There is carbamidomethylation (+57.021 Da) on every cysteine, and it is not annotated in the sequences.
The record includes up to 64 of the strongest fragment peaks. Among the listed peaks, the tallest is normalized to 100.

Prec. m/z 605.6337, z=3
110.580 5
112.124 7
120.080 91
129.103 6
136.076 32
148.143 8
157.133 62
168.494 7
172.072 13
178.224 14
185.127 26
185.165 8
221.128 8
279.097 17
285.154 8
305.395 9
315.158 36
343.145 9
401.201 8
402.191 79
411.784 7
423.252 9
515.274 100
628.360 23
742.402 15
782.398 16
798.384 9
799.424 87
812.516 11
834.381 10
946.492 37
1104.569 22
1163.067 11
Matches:
* ALYDTFSAFGNILSCK[+8.0142]: confident, 99%
Mods: a heavy SILAC label on K16; Theoretical neutral mass: 1813.8800 Da; Precursor mass error: -0.4 ppm; Intensity explained: 82%; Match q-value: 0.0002; Observed mass: 1813.879 Da; Residues the ladder does not order: A1-L2, Y3-F6, S7-A8, C15-K16
Identified fragments:
mz,ion
120.08,immonium F
136.08,immonium Y
157.13,a2+
172.07,int GN
185.13,b2+
279.10,int YD
285.15,int GNI
315.16,y2+
402.19,y3+
515.27,y4+
628.36,y5+
742.40,y6+
782.40,y7-NH3+
799.42,y7+
946.49,y8+
1104.57,y10+

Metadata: The sample originates from Homo sapiens. Experimental condition: strain: PC-3; material: cells; extract: streptavidin pull-down of APEX-biotinylated proteins; silac mix: light empty-vector APEX control and heavy APEX-G3BP1. Digestion was done with trypsin. For these measurements the instrument was Orbitrap Fusion Lumos and fragmentation was done by HCD.